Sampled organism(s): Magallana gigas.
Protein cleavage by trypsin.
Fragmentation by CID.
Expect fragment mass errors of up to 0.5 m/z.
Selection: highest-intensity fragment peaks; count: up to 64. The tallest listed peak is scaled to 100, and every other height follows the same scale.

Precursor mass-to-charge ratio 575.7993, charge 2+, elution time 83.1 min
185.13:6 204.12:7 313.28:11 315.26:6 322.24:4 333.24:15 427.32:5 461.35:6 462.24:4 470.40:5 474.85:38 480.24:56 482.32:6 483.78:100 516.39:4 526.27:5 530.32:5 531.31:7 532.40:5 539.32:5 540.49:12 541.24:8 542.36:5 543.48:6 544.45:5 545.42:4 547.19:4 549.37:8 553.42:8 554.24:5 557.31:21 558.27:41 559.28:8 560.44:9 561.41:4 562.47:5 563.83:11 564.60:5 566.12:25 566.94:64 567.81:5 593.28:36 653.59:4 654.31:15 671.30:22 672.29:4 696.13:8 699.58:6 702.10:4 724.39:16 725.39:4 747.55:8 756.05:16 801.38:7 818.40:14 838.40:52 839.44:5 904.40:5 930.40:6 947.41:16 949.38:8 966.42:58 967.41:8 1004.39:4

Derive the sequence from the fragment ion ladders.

From precursor m/z 575.7993 and charge 2+, the neutral mass comes to 1149.584 Da.

y ladder as read from the C-terminus, with water plus a proton (19.018) as the base:
y2 204.12: +185.10 = a gap that could be A + N, or G + K/Q
y3 333.24: +129.12 = E
y4 480.24: +147.00 = F
y5 593.28: +113.04 = L/I
y6 724.39: +131.11 = M
y7 838.40: +114.01 = N
y8 966.42: +128.02 = K/Q
Whole peptide (MH+) minus the last y ion: 184.17 = a gap that could be A + L/I, or P + S

b series, read from the N-terminus, starting from a proton (1.007):
b2 185.13: +184.12 = a gap that could be A + L/I, or P + S
b3 313.28: +128.15 = K/Q
b4 427.32: +114.04 = N
b5 558.27: +130.95 = M
b6 671.30: +113.03 = L/I
b7 818.40: +147.10 = F
b8 947.41: +129.01 = E
b9 1004.39: +56.98 = G
Subtract the last b ion from the whole peptide (MH+, less water): 128.19 = K/Q

That gives <184.12>(K/Q)NMLFEG(K/Q); these steps do not settle the rest. Read L as L or I.

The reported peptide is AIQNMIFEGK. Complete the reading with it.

AI weighs 184.121, for the gap of 184.12.
The peptide's calculated mass is 1149.585 Da.

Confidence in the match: firm, 99%
Annotated peaks: 185.13 -> b2, 204.12 -> y2, 313.28 -> b3, 333.24 -> y3, 427.32 -> b4, 474.85 -> y8-H2O 2+, 480.24 -> y4, 483.78 -> y8 2+, 540.49 -> y9 2+, 541.24 -> b5-NH3, 558.27 -> b5, 559.28 -> b5 isotope, 566.94 -> prec-H2O 2+, 593.28 -> y5, 654.31 -> b6-NH3, 671.30 -> b6, 672.29 -> b6 isotope, 724.39 -> y6, 725.39 -> y6 isotope, 801.38 -> b7-NH3, 818.40 -> b7, 838.40 -> y7, 839.44 -> y7 isotope, 930.40 -> b8-NH3, 947.41 -> b8, 949.38 -> y8-NH3, 966.42 -> y8, 967.41 -> y8 isotope, 1004.39 -> b9